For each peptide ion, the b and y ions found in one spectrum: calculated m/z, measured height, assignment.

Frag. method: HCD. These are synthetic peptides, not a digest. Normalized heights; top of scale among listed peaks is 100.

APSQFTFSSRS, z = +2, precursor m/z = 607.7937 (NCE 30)
- 106.050/1 (y1)
- 169.097/29 (b2)
- 256.129/13 (b3)
- 262.151/2 (y2)
- 342.669/1 (y6(2+))
- 349.183/7 (y3)
- 384.188/19 (b4)
- 416.203/1 (y7(2+))
- 436.215/24 (y4)
- 480.233/3 (y8(2+))
- 523.749/3 (y9(2+))
- 531.256/10 (b5)
- 555.272/6 (b10(2+))
- 572.275/100 (y10(2+))
- 583.283/33 (y5)
- 632.304/2 (b6)
- 684.331/72 (y6)
- 779.372/1 (b7)
- 831.400/78 (y7)
- 866.404/1 (b8)
- 959.458/23 (y8)
- 1046.490/59 (y9)
- 1143.543/3 (y10)

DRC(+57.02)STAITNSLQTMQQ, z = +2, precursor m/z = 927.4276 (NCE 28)
- 147.076/55 (y1)
- 275.135/34 (y2)
- 406.175/14 (y3)
- 453.211/100 (b8(2+))
- 553.748/19 (b10(2+))
- 635.282/14 (y5)
- 691.283/19 (b6)
- 724.844/11 (b13(2+))
- 804.367/54 (b7)
- 854.393/11 (b15(2+))
- 905.415/18 (b8)
- 1019.457/20 (b9)
- 1219.574/21 (b11)
- 1347.632/18 (b12)

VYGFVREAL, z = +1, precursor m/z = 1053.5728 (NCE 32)
- 263.139/34 (b2)
- 320.160/53 (b3)
- 467.229/66 (b4)
- 488.283/35 (y4)
- 722.398/100 (b6)
- 791.441/18 (y7)
- 851.441/42 (b7)
- 922.478/33 (b8)

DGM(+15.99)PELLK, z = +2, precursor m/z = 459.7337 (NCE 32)
- 147.113/17 (y1)
- 173.056/9 (b2)
- 260.197/10 (y2)
- 300.192/3 (y5(2+))
- 320.091/17 (b3)
- 373.281/12 (y3)
- 373.709/3 (y6(2+))
- 502.324/4 (y4)
- 599.376/100 (y5)
- 659.271/1 (b6)
- 746.412/4 (y6)
- 803.433/1 (y7)

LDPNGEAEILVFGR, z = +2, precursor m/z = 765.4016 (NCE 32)
- 175.119/5 (y1)
- 229.118/8 (b2)
- 232.140/17 (y2)
- 379.209/47 (y3)
- 478.277/37 (y4)
- 497.235/2 (b5)
- 591.361/59 (y5)
- 626.278/5 (b6)
- 651.346/93 (y12(2+))
- 697.315/3 (b7)
- 704.445/49 (y6)
- 708.859/2 (y13(2+))
- 826.358/4 (b8)
- 833.488/53 (y7)
- 904.525/100 (y8)
- 939.442/3 (b9)
- 1033.568/26 (y9)
- 1052.526/1 (b10)
- 1090.589/87 (y10)
- 1204.632/56 (y11)
- 1301.685/31 (y12)
- 1416.712/1 (y13)

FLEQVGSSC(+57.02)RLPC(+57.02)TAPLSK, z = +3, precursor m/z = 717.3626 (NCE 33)
- 147.113/17 (y1)
- 234.145/38 (y2)
- 261.160/49 (b2)
- 390.202/14 (b3)
- 444.282/65 (y4)
- 515.319/9 (y5)
- 518.261/9 (b4)
- 651.836/5 (y11(2+))
- 695.352/11 (y12(2+))
- 738.869/18 (y13(2+))
- 767.379/100 (y14(2+))
- 816.913/46 (y15(2+))
- 873.450/29 (y8)
- 880.943/28 (y16(2+))
- 945.464/43 (y17(2+))
- 1002.006/6 (y18(2+))

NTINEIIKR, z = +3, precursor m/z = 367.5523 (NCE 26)
- 152.111/1 (y2(2+))
- 175.119/8 (y1)
- 208.653/4 (y3(2+))
- 216.098/11 (b2)
- 265.195/6 (y4(2+))
- 303.214/12 (y2)
- 329.182/2 (b3)
- 329.716/8 (y5(2+))
- 386.737/100 (y6(2+))
- 416.298/31 (y3)
- 443.279/61 (y7(2+))
- 463.769/1 (b8(2+))
- 493.803/20 (y8(2+))
- 529.382/19 (y4)
- 572.267/1 (b5)
- 658.425/13 (y5)
- 772.468/22 (y6)
- 885.552/1 (y7)

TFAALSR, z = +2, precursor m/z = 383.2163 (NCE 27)
- 175.119/4 (y1)
- 249.123/17 (b2)
- 259.158/1 (y5(2+))
- 262.151/3 (y2)
- 320.160/4 (b3)
- 332.692/1 (y6(2+))
- 375.235/7 (y3)
- 391.198/1 (b4)
- 446.272/21 (y4)
- 517.309/100 (y5)
- 664.378/7 (y6)